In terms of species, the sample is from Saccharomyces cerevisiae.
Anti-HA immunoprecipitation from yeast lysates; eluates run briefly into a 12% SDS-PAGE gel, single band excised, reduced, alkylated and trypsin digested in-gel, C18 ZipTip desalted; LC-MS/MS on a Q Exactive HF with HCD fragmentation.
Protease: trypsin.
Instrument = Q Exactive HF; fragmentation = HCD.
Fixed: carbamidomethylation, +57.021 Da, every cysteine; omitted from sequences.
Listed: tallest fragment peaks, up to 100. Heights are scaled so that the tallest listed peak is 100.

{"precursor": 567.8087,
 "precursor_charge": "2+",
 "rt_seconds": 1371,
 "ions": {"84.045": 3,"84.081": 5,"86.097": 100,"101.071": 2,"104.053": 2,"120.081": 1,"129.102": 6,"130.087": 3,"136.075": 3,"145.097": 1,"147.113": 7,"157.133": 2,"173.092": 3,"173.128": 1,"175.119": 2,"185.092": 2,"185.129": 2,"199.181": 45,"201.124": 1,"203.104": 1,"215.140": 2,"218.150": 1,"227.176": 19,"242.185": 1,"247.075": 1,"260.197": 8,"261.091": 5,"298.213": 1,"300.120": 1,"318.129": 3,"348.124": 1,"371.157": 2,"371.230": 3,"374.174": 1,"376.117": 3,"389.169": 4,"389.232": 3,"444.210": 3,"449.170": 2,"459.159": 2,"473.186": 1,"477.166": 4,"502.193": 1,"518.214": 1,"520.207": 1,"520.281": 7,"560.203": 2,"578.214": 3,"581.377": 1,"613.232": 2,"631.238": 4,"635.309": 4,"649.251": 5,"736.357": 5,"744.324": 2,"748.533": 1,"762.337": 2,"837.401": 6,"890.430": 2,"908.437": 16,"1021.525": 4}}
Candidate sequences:
1) ILATTDMEIK [near certain]
Mods: none
Elemental formula: C49H87N11O17S
Monoisotopic mass: 1133.6002 Da
Precursor mass error: +2.3 ppm
Bond coverage: 8 of 9
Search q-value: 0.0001
Order not fixed by the main ion series: M7-E8
Marked peaks: 84.045 -> imm. E-H2O, 84.081 -> imm. K-NH3, 86.097 -> imm. L/I, 104.053 -> imm. M, 129.102 -> y1-H2O, 130.087 -> y1-NH3, 145.097 -> AT-CO internal, 147.113 -> y1, 157.133 -> LA-CO internal, 173.092 -> AT internal, 185.092 -> TT-H2O internal, 185.129 -> LA internal, 199.181 -> a2, 203.104 -> TT internal, 227.176 -> b2, 242.185 -> y2-H2O, 247.075 -> DM internal, 260.197 -> y2, 261.091 -> ME internal, 298.213 -> b3, 300.120 -> TTD-H2O internal, 318.129 -> TTD internal, 348.124 -> TDM internal, 371.230 -> y3-H2O, 374.174 -> MEI internal, 376.117 -> DME internal, 389.169 -> ATTD internal, 449.170 -> TTDM internal, 477.166 -> TDME internal, 520.281 -> y4, 635.309 -> y5, 736.357 -> y6, 837.401 -> y7, 890.430 -> y8-H2O, 908.437 -> y8, 1021.525 -> y9